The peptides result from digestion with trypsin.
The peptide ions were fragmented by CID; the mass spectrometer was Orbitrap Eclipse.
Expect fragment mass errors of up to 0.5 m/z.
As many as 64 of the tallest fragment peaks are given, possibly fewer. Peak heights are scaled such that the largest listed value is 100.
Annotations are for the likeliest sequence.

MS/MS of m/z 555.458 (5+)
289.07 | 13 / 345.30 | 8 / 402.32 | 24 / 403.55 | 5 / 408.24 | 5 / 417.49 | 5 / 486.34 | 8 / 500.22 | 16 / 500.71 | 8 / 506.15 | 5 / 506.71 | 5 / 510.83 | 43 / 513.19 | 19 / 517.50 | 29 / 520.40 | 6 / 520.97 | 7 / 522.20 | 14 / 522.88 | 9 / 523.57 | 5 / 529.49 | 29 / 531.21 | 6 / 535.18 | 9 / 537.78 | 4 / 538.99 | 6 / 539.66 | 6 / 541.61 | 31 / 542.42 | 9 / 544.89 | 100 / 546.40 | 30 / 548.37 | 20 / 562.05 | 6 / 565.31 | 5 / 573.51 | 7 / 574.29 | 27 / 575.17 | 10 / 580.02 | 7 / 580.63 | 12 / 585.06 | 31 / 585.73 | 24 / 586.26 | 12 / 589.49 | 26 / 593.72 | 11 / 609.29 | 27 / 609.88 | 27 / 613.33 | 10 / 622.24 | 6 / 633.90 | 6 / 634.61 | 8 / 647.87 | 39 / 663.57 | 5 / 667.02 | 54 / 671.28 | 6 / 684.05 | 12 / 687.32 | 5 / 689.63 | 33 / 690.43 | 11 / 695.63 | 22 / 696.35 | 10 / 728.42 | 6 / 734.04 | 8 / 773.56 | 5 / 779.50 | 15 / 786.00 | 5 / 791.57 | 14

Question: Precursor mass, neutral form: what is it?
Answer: It comes to 2772.254 Da, via (m/z − 1.00728) × 5.

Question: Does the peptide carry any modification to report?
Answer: Yes. On the peptide: a TMTpro tag on the N-terminus.

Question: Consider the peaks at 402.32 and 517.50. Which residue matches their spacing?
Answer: They sit 115.18 apart, and that matches aspartate (D) (residue mass 115.03).

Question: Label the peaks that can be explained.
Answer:
  402.32 y3
  517.50 y4
  574.29 y5
  689.63 y6
  345.30 y6^2+
  529.49 b2
  522.88 b7^2+
  647.87 b16^3+
  667.02 b17^3+
  575.17 y5 13C
  690.43 y6 13C

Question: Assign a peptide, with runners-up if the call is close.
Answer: {"[TMTpro]-SHLAEDSQTHSADAADGSDGDLNR": "near certain, 99%"}